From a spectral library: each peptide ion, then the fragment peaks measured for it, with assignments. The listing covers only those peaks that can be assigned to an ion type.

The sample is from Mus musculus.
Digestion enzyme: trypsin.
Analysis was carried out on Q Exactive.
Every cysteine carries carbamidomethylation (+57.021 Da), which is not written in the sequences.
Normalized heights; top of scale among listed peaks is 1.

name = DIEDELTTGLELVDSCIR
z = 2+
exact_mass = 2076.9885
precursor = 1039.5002
[102.055, 0.103] imm E
[175.119, 0.350] y1+
[197.128, 0.099] internal LT-H2O
[201.123, 1.000] a2+
[215.139, 0.085] internal LT
[227.065, 0.231] internal ED-H2O
[229.118, 0.380] b2+
[243.133, 0.119] internal IE
[245.076, 0.331] internal ED
[356.109, 0.092] internal EDE-H2O
[358.160, 0.228] b3+
[374.119, 0.090] internal EDE
[448.234, 0.052] y3+
[473.188, 0.255] b4+
[535.266, 0.849] y4+
[574.237, 0.052] a5+
[602.227, 0.195] b5+
[650.295, 0.337] y5+
[749.354, 0.097] y6+
[862.445, 0.281] y7+
[991.484, 0.375] y8+
[1104.571, 0.084] y9+
[1161.593, 0.507] y10+
[1262.636, 0.468] y11+
[1363.691, 0.552] y12+
[1476.770, 0.162] y13+
$$$$
Confidence: 0.99

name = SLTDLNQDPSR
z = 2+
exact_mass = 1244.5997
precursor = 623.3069
[101.071, 0.056] imm Q
[112.087, 0.033] imm R-NH3
[173.129, 1.000] a2+
[175.119, 0.206] y1+
[183.113, 0.019] b2-H2O+
[189.087, 0.021] internal TD-CO
[199.071, 0.018] internal TD-H2O
[201.123, 0.412] b2+
[213.087, 0.016] internal DP
[217.082, 0.108] internal TD
[228.134, 0.016] internal LN
[284.160, 0.016] b3-H2O+
[302.171, 0.016] b3+
[341.193, 0.043] y3-H2O+
[342.177, 0.063] y3-NH3+
[359.204, 0.800] y3+
[399.187, 0.059] b4-H2O+
[457.203, 0.018] y4-NH3+
[474.233, 0.073] y4+
[585.263, 0.017] y5-NH3+
[602.292, 0.076] y5+
[699.305, 0.048] y6-NH3+
[716.332, 0.209] y6+
[829.413, 0.159] y7+
[944.440, 0.136] y8+
[1045.490, 0.179] y9+
$$$$
Confidence: 0.99

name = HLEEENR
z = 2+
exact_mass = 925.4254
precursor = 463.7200
[102.055, 0.028] imm E
[110.072, 1.000] imm H
[112.087, 0.035] imm R-NH3
[158.092, 0.031] y1-NH3+
[175.119, 0.091] y1+
[215.139, 0.018] internal LE-CO
[223.155, 0.294] a2+
[241.082, 0.023] internal EE-H2O
[243.133, 0.015] internal LE
[251.150, 0.149] b2+
[259.093, 0.020] internal EE
[272.136, 0.053] y2-NH3+
[289.161, 0.108] y2+
[362.183, 0.039] b3-H2O+
[418.202, 0.047] y3+
[547.246, 0.064] y4+
[658.278, 0.042] y5-H2O+
[676.289, 0.200] y5+
[789.374, 0.262] y6+
$$$$
Confidence: 0.99